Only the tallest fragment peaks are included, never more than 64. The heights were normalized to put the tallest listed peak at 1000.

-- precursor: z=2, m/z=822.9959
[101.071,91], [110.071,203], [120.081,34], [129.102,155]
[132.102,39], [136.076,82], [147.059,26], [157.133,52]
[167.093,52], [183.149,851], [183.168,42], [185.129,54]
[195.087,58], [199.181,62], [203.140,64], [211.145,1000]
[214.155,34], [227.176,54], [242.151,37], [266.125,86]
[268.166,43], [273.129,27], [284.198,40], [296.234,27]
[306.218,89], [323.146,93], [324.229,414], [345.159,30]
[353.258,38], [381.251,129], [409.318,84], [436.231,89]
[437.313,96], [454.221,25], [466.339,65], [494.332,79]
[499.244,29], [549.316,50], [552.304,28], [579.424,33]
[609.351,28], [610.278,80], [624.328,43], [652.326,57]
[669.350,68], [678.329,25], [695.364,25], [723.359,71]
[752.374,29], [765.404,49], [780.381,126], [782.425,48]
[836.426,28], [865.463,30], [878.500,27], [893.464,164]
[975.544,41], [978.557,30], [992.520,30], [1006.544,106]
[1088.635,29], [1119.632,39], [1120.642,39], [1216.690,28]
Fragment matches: none
Candidates, best first: unknown
Measured neutral mass: 1643.977 Da

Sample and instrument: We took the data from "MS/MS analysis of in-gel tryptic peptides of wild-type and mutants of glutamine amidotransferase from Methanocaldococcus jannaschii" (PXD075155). The analysed material came from Methanocaldococcus jannaschii. Sample conditions: material: purified recombinant glutamine amidotransferase, in-gel tryptic peptides; genotype: D110N substitution. Proteolytic enzyme: trypsin. The instrument in this experiment was Q Exactive HF.